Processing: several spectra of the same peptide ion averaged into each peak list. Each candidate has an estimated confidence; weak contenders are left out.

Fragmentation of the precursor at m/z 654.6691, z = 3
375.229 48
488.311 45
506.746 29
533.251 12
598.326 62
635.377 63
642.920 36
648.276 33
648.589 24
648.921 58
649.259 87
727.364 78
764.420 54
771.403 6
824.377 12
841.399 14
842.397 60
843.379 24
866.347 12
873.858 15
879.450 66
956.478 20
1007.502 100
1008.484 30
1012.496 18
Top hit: RQEAIEN(+0.98)LGADEFLISR [0.99]
Chemical formula: C84H136N24O30
Identified fragments: y3 = 375.229, y4 = 488.311, y5 = 635.377, y6 = 764.420, y7 = 879.450, y9 = 1007.502, b5 = 598.326, b6 = 727.364, b7 = 842.397, b9 = 1012.496, b9 2+ = 506.746, b7-H2O = 824.377

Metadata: organism=Zea mays. Fragmentation was carried out by CID.